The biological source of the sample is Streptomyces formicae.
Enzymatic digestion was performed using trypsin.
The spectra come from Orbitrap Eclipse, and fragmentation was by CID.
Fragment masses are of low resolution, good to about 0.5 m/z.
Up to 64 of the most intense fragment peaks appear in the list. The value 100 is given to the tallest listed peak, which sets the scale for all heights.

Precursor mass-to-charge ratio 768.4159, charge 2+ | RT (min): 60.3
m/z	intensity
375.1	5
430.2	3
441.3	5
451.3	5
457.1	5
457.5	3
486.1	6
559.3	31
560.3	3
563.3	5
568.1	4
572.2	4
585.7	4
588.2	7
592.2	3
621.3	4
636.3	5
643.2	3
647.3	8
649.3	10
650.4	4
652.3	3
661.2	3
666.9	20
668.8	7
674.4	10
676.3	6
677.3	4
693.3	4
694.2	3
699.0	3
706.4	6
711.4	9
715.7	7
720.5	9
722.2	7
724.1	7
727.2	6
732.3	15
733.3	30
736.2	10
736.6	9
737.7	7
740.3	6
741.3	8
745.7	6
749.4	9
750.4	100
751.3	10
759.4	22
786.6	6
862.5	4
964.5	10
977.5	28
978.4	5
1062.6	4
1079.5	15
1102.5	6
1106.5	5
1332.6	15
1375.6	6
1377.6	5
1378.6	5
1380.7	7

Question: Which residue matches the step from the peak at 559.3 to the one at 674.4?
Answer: Difference 115.1, in line with aspartate (D) (residue mass 115.0).

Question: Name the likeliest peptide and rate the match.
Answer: (tmtpro)-EELSVDEAIAR
Probability: 0.99

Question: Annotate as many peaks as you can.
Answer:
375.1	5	n/a
430.2	3	y4
441.3	5	n/a
451.3	5	n/a
457.1	5	n/a
457.5	3	n/a
486.1	6	n/a
559.3	31	y5
560.3	3	y5 isotope
563.3	5	b2
568.1	4	n/a
572.2	4	n/a
585.7	4	n/a
588.2	7	n/a
592.2	3	n/a
621.3	4	n/a
636.3	5	n/a
643.2	3	n/a
647.3	8	n/a
649.3	10	n/a
650.4	4	n/a
652.3	3	n/a
661.2	3	n/a
666.9	20	n/a
668.8	7	n/a
674.4	10	y6
676.3	6	b3
677.3	4	n/a
693.3	4	n/a
694.2	3	n/a
699.0	3	n/a
706.4	6	n/a
711.4	9	n/a
715.7	7	n/a
720.5	9	n/a
722.2	7	n/a
724.1	7	n/a
727.2	6	n/a
732.3	15	n/a
733.3	30	n/a
736.2	10	n/a
736.6	9	n/a
737.7	7	n/a
740.3	6	n/a
741.3	8	n/a
745.7	6	n/a
749.4	9	n/a
750.4	100	n/a
751.3	10	n/a
759.4	22	p-H2O++
786.6	6	n/a
862.5	4	b5
964.5	10	n/a
977.5	28	b6
978.4	5	b6 isotope
1062.6	4	n/a
1079.5	15	n/a
1102.5	6	y10
1106.5	5	b7
1332.6	15	n/a
1375.6	6	n/a
1377.6	5	n/a
1378.6	5	n/a
1380.7	7	n/a

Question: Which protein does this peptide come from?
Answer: Proline--tRNA ligase (proS, A0A291QGY0), residues 551 to 561.